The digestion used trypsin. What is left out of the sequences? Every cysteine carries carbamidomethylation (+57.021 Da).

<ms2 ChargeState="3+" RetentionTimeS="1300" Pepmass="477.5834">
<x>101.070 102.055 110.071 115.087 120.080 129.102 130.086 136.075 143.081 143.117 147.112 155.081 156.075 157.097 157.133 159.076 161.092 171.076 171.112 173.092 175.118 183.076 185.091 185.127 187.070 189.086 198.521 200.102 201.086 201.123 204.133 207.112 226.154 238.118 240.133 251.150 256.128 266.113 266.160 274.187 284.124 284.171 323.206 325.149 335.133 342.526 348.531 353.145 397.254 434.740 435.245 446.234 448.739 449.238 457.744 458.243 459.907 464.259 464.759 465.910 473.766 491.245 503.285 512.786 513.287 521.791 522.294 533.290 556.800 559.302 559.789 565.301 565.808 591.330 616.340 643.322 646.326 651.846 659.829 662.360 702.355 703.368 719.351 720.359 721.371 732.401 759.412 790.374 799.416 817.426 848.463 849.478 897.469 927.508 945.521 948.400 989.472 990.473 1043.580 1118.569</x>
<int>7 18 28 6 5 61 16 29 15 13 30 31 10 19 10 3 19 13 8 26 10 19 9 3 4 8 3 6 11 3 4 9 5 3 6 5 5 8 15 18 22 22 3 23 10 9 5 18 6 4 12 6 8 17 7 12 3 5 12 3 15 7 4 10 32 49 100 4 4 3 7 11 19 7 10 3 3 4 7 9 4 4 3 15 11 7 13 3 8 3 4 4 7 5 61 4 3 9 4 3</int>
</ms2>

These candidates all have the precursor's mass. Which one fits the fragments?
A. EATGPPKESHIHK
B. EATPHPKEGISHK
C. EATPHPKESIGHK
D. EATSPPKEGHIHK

D, EATSPPKEGHIHK. Matched b and y ion counts: 5 for A, 4 for B, 4 for C and 9 for D.

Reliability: very strong
Interpreted peaks:
- 147.112: y1
- 284.171: y2
- 397.254: y3
- 591.330: y5
- 848.463: y7
- 945.521: y8
- 521.791: y9^2
- 565.301: y10^2
- 201.086: b2
- 129.102: y1-H2O
- 130.086: y1-NH3
- 266.160: y2-H2O
- 702.355: y6-H2O
- 927.508: y8-H2O
- 464.259: y8-H2O^2
- 464.759: y8-NH3^2
- 512.786: y9-H2O^2
- 513.287: y9-NH3^2
- 556.800: y10-NH3^2
- 183.076: b2-H2O
- 284.124: b3-H2O
- 102.055: a1
- 173.092: a2
- 323.206: internal-PPK
- 646.326: internal-PPKEGH
- 662.360: internal-PKEGHI
- 110.071: imm(H)